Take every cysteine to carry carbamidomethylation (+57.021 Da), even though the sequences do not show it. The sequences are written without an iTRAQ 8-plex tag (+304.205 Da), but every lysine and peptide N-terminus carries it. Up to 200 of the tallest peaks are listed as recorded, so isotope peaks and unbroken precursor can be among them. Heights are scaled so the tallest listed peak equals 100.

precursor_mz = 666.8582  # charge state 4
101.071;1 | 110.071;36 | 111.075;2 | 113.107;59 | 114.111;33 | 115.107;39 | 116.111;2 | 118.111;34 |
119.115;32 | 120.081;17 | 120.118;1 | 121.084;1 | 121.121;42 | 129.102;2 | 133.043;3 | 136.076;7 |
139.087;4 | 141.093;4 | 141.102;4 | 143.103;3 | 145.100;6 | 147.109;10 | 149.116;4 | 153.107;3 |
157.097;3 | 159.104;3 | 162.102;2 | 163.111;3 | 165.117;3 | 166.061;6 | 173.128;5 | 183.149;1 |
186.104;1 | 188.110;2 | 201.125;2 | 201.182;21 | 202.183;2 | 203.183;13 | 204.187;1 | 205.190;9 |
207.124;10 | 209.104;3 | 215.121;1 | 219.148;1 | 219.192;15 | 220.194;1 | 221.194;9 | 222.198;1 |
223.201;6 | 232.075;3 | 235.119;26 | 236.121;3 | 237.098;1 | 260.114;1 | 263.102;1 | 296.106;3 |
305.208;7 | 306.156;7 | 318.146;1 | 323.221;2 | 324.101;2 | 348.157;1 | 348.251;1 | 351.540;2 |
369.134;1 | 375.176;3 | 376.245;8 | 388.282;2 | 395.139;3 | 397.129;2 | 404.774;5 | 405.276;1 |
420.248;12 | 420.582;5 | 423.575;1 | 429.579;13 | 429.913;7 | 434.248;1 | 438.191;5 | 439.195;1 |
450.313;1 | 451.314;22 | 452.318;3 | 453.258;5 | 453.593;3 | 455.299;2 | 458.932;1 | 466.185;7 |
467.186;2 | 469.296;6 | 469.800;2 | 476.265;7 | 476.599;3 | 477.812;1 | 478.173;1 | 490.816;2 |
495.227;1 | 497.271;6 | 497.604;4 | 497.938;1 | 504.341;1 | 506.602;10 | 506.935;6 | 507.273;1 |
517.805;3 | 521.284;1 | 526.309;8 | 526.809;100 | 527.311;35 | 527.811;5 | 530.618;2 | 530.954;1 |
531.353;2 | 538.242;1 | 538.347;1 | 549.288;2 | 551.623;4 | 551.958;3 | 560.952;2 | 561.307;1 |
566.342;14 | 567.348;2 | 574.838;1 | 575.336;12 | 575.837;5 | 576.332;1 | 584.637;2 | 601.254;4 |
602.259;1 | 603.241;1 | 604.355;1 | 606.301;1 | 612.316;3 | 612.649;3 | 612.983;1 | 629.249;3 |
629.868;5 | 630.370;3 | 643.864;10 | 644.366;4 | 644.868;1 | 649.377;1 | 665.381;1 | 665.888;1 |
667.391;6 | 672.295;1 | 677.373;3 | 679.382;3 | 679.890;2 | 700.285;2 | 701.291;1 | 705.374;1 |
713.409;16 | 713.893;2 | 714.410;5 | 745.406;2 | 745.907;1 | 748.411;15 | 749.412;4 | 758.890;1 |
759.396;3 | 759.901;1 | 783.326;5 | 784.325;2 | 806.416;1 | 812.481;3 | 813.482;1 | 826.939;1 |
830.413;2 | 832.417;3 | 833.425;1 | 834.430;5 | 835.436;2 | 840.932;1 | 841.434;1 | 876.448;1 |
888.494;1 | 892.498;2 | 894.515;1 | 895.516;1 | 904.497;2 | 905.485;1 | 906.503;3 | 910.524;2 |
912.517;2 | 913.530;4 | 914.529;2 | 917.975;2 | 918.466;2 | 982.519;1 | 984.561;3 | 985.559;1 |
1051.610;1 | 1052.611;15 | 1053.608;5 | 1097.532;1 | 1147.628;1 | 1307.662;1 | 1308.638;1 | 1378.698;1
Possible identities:
  AKEDPHACYATVFDK (confidence 0.99)
Mods: only the fixed ones; Monoisotopic mass: 2663.4146 Da; Explained intensity: 67%; Precursor neutral mass: 2663.404 Da; Order taken from the database: none
Fragment assignments: 110.071 is imm. H, 111.075 is imm. H 13C, 113.107 is reporter, 114.111 is reporter, 115.107 is reporter, 116.111 is reporter, 118.111 is reporter, 119.115 is reporter, 120.118 is reporter, 121.121 is reporter, 133.043 is imm. C(cam), 136.076 is imm. Y, 207.124 is int PH-CO, 209.104 is int HA, 232.075 is int AC, 235.119 is int PH, 236.121 is int PH 13C, 263.102 is int FD, 296.106 is int CY-CO, 305.208 is cleaved tag, 306.156 is int PHA, 324.101 is int CY, 348.251 is a1, 369.134 is int HAC, 376.245 is b1, 404.774 is b2++, 405.276 is b2++ 13C, 429.579 is b6+++, 429.913 is b6+++ 13C, 451.314 is y1, 452.318 is y1 13C, 453.258 is b7+++, 453.593 is b7+++ 13C, 466.185 is int PHAC, 467.186 is int PHAC 13C, 469.296 is b3++, 469.800 is b3++ 13C, 506.602 is b8+++, 506.935 is b8+++ 13C, 507.273 is b8+++ 13C2, 517.805 is b4-H2O++, 526.809 is b4++, 527.311 is b4++ 13C, 527.811 is b4++ 13C2, 560.952 is b9+++, 566.342 is y2, 567.348 is y2 13C, 575.336 is b5++, 575.837 is b5++ 13C, 584.637 is b10+++, 629.249 is int PHACY, 643.864 is b6++, 644.366 is b6++ 13C, 644.868 is b6++ 13C2, 677.373 is int KED, 679.382 is b7++, 679.890 is b7++ 13C, 700.285 is int PHACYA, 701.291 is int PHACYA 13C, 713.409 is y3, 714.410 is y3 13C, 759.396 is b8++, 759.901 is b8++ 13C, 812.481 is y4, 813.482 is y4 13C, 832.417 is b9-NH3++, 840.932 is b9++, 841.434 is b9++ 13C, 876.448 is b10++, 913.530 is y5, 914.529 is y5 13C, 917.975 is b11-H2O++, 918.466 is b11-NH3++, 984.561 is y6, 985.559 is y6 13C, 1052.611 is b4, 1053.608 is b4 13C, 1147.628 is y7, 1307.662 is y8, 1378.698 is y9

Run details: The biological source of the sample is Capra hircus. Sample conditions: strain: Anhui white goat; material: ovary; itraq mix: prepubertal and pubertal ovaries. Proteins were subjected to digestion with trypsin. Spectra were acquired on Q Exactive HF.